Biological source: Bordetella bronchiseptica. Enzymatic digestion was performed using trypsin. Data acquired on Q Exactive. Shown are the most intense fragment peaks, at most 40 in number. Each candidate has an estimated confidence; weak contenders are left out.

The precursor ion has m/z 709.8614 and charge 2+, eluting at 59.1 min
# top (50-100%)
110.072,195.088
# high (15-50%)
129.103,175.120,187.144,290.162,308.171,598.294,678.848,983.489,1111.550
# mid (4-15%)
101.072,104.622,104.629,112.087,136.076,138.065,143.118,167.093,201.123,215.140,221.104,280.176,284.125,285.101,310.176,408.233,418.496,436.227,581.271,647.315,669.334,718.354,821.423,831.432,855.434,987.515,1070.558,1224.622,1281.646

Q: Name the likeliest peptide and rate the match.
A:
1) HGIQGASVAPPGRDG (confident)

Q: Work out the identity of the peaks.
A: {"Imm-Q": 101.072, "Imm-H": 110.072, "Imm-R-NH3": 112.087, "a2": 167.093, "b2": 195.088, "a3": 280.176, "b3-H2O": 290.162, "b3": 308.171, "a4": 408.233, "b4": 436.227, "y6-NH3": 581.271, "y6": 598.294, "y7": 669.334, "b9": 821.423, "y9": 855.434, "y11": 983.489, "y12": 1111.550, "y13": 1224.622, "y14": 1281.646}

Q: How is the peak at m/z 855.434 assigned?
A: The identity of the m/z 855.434 peak is y9: the last 9 residues (SVAPPGRDG), charge 1+.

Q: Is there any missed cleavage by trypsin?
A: The number of missed sites is 1: after R13.

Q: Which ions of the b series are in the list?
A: b2, b3, b4 and b9.